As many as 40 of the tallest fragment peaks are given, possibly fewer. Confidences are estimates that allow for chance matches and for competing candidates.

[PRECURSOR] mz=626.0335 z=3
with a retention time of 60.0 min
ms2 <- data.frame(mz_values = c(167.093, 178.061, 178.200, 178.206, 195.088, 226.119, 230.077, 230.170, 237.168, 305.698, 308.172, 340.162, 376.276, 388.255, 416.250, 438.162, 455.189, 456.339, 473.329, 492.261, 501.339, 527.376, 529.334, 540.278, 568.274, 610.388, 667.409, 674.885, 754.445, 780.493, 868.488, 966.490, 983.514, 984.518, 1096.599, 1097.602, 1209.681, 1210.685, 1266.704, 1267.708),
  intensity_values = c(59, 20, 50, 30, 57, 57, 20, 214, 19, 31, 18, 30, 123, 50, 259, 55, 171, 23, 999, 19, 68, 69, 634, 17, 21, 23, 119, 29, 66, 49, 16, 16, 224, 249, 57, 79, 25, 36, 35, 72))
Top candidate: [TMT6plex]-WLPQNDLLGHPK[TMT6plex]
Confidence: low, 60%
Alternative assignments: [TMT6plex]-WIPQNDLLGHPK[TMT6plex] (low, 40%)
The sequence fits with Ile and with Leu.
Neutral mass: 1875.079 Da
Ions assigned for the leading candidate: 376.276 [y1]; 473.329 [y2]; 237.168 [y2++]; 610.388 [y3]; 305.698 [y3++]; 667.409 [y4]; 780.493 [y5]; 416.250 [b1]; 529.334 [b2]; 754.445 [b4]; 868.488 [b5]; 983.514 [b6]; 1096.599 [b7]; 1209.681 [b8]; 1266.704 [b9]; 966.490 [b6-NH3]; 388.255 [a1]; 501.339 [a2]; 167.093 [GH-CO internal]; 195.088 [GH internal]; 226.119 [PQ internal]; 230.077 [ND internal]; 308.172 [LGH internal]; 340.162 [PQN internal]; 455.189 [PQND internal]; 568.274 [PQNDL internal]; 230.170 [cleaved tag]; 984.518 [b6 13C]; 1210.685 [b8 13C]

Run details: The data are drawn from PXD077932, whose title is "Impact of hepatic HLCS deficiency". Species of origin: Mus musculus. Sample conditions: run type: fraction series; material: liver; genotype: Hlcs floxed; time: 24 h fasted; tmt mix: eGFP-injected control and iCre-injected Hlcs liver knockout; fraction: 12. Digestion was done with trypsin. MS2 spectra: HCD, acquired on Orbitrap Fusion Lumos.